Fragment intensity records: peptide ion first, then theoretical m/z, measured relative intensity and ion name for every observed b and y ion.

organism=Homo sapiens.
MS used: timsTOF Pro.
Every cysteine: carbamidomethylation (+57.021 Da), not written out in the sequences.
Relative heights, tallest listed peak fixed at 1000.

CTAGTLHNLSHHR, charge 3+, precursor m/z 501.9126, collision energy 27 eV
(262.086 67) b2
(312.178 114) y2
(325.180 45) y5 2+
(333.123 85) b3
(371.171 130) b7 2+
(382.202 104) y6 2+
(390.144 69) b4
(428.193 98) b8 2+
(449.237 381) y3
(450.731 647) y7 2+
(484.735 100) b9 2+
(491.192 88) b5
(507.273 321) y8 2+
(528.251 44) b10 2+
(536.269 534) y4
(557.797 225) y9 2+
(586.308 632) y10 2+
(604.276 75) b6
(621.826 1000) y11 2+
(649.353 467) y5
(665.309 91) b12 2+
(672.350 537) y12 2+
(741.335 72) b7
(763.396 952) y6
(855.378 60) b8
(900.455 473) y7
(1013.539 107) y8
(1055.494 18) b10
(1114.586 44) y9
(1171.608 72) y10
(1192.553 83) b11

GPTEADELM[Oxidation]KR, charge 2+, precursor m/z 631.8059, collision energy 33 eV
(256.129 161) b3
(303.214 103) y2
(385.172 172) b4
(450.249 319) y3
(456.209 92) b5
(563.333 128) y4
(571.236 231) b6
(692.376 256) y5
(700.278 205) b7
(807.403 278) y6
(878.440 1000) y7
(1007.483 125) y8
(1108.530 187) y9

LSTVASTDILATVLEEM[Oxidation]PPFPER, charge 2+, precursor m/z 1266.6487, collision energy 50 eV
(302.171 463) b3
(401.214 1000) y3
(472.277 435) b5
(660.356 148) b7
(742.388 380) y6
(775.383 491) b8
(888.467 333) b9
(889.424 250) y7
(1001.551 102) b10
(1147.509 574) y9
(1260.593 352) y10
(1385.789 231) b14
(1531.746 454) y13

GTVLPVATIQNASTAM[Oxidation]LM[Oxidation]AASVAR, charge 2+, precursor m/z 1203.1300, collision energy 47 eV
(246.156 593) y2
(258.145 531) b3
(345.224 1000) y3
(371.229 370) b4
(432.257 938) y4
(567.350 469) b6
(574.331 247) y6
(638.387 136) b7
(721.366 716) y7
(739.435 802) b8
(834.450 617) y8
(852.519 679) b9
(980.578 123) b10
(981.486 580) y9
(1052.523 309) y10
(1153.570 506) y11
(1165.658 778) b12
(1240.602 259) y12
(1311.640 568) y13
(1353.737 123) b14
(1553.741 333) y15
(1571.810 284) b16

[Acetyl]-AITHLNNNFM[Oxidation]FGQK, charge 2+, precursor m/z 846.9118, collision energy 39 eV
(332.193 390) y3
(465.246 1000) b4
(479.261 780) y4
(578.330 281) b5
(626.297 463) y5
(692.373 134) b6
(773.365 134) y6
(806.416 720) b7
(887.408 439) y7
(920.458 549) b8
(1001.451 305) y8
(1067.527 402) b9
(1115.494 524) y9
(1228.578 451) y10
(1365.637 512) y11

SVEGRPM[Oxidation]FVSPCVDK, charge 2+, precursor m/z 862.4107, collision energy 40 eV
(262.140 228) y2
(361.208 515) y3
(521.239 574) y4
(529.273 317) b5
(618.292 564) y5
(705.324 386) y6
(773.361 139) b7
(1019.498 1000) b9
(1106.530 228) b10
(1195.549 317) y10

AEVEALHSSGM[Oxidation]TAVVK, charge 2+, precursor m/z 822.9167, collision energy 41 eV
(246.181 1000) y2
(500.235 911) b5
(750.378 536) b7
(895.455 857) y9
(1032.514 643) y10

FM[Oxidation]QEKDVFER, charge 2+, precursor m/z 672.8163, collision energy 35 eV
(295.111 434) b2
(423.170 239) b3
(451.230 655) y3
(550.298 796) y4
(552.212 593) b4
(665.325 1000) y5
(793.420 451) y6
(795.334 540) b6
(894.403 89) b7
(922.463 230) y7
(1050.521 496) y8
(1170.514 265) b9

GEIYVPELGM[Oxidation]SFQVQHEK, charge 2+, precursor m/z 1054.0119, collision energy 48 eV
(300.155 545) b3
(463.219 943) b4
(541.273 477) y4
(562.287 1000) b5
(640.341 500) y5
(768.400 114) y6
(788.383 705) b7
(901.467 659) b8
(915.468 602) y7
(1002.500 114) y8
(1105.523 239) b10
(1206.557 648) y10
(1545.737 534) y13
(1644.805 273) y14

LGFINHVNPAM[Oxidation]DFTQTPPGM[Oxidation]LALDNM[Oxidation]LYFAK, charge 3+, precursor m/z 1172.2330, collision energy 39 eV
(365.218 393) y3
(528.282 571) y4
(545.308 625) b5
(641.366 268) y5
(781.436 616) b7
(787.377 634) b14 2+
(808.397 544) y14 2+
(851.406 848) b15 2+
(856.923 482) y15 2+
(895.478 384) b8
(901.930 589) b16 2+
(902.444 643) y7
(907.447 482) y16 2+
(950.457 223) b17 2+
(1017.471 581) y8
(1027.494 1000) b19 2+
(1063.568 223) b10
(1095.534 89) y19 2+
(1101.011 393) b20 2+
(1130.555 98) y9
(1157.553 759) b21 2+
(1201.592 562) y10
(1210.604 393) b11
(1226.565 455) y21 2+
(1314.676 571) y11
(1494.209 402) b27 2+
(1615.786 259) y14
(1649.275 589) b29 2+